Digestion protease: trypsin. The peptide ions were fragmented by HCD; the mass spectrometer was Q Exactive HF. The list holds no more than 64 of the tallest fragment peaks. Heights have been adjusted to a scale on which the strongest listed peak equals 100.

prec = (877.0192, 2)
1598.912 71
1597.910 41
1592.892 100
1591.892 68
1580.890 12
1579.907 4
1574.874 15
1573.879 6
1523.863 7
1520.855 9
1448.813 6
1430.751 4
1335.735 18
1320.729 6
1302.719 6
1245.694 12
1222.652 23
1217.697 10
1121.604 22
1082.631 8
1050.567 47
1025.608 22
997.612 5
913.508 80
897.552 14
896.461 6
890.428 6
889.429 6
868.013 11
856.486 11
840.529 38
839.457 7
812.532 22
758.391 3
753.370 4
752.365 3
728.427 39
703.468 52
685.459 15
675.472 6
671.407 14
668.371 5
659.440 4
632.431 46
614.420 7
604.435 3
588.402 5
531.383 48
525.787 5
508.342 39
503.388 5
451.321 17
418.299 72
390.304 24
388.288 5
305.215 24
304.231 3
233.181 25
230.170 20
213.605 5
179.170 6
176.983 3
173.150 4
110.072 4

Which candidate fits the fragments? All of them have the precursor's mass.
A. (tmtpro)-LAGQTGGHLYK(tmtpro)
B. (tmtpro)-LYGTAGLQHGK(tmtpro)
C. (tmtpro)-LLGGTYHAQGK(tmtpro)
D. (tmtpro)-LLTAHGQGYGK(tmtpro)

The answer is D, (tmtpro)-LLTAHGQGYGK(tmtpro). Series b and y, matched ions: 5 for A, 7 for B, 10 for C and 22 for D.

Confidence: 0.99
Peak annotations: 451.32 -> y1 | 508.34 -> y2 | 671.41 -> y3 | 728.43 -> y4 | 856.49 -> y5 | 913.51 -> y6 | 1050.57 -> y7 | 525.79 -> y7++ | 1121.60 -> y8 | 1222.65 -> y9 | 1335.74 -> y10 | 668.37 -> y10++ | 418.30 -> b1 | 531.38 -> b2 | 632.43 -> b3 | 703.47 -> b4 | 840.53 -> b5 | 897.55 -> b6 | 1025.61 -> b7 | 1082.63 -> b8 | 1245.69 -> b9 | 1302.72 -> b10 | 839.46 -> y5-NH3 | 614.42 -> b3-H2O | 685.46 -> b4-H2O | 390.30 -> a1 | 503.39 -> a2 | 604.44 -> a3 | 675.47 -> a4 | 812.53 -> a5 | 997.61 -> a7 | 1217.70 -> a9 | 868.01 -> p-H2O++ | 110.07 -> H immonium | 305.22 -> cleaved tag